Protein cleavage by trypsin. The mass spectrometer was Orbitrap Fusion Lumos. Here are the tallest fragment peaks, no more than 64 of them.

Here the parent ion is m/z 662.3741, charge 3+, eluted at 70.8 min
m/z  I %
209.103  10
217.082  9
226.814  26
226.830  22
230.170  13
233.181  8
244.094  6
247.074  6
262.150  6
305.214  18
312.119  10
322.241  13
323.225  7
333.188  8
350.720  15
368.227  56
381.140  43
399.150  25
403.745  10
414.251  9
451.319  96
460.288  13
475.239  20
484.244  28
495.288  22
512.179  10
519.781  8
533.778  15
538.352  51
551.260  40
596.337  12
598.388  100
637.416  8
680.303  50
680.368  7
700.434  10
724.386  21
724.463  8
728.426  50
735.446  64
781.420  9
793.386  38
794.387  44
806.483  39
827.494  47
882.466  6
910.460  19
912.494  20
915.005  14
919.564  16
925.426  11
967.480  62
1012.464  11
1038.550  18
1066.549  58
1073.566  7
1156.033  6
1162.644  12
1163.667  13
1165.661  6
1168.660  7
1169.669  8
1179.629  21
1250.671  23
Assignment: [TMTpro]-W[Trp->Kynurenin]TQGEGVIAHFK[TMTpro], probability 90%
PTMs: a TMTpro tag on the N-terminus, oxidation to kynurenine on W1 and a TMTpro tag on K12 | Elemental formula: C79[13C]14H143N19[15N]4O24 | Calculated monoisotopic mass: 1984.1027 Da | Precursor error: -1.1 ppm | Backbone bonds with an ion: 10 of 11 | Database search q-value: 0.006 | Protein: Cytochrome c domain-containing protein (Bd0284, Q6MR17) | Position in protein: 115-126 | Observed mass: 1984.100 Da
Annotation: [(209.103, "internal-AH"), (244.094, "internal-GEG"), (305.214, "tag ion"), (368.227, "y3 2+"), (403.745, "y4 2+"), (451.319, "y1"), (460.288, "y5 2+"), (495.288, "b1"), (596.337, "b2"), (598.388, "y2"), (735.446, "y3"), (781.420, "b4"), (806.483, "y4"), (882.466, "a5"), (910.460, "b5"), (919.564, "y5"), (967.480, "b6"), (1038.550, "a7"), (1066.549, "b7"), (1179.629, "b8"), (1250.671, "b9")]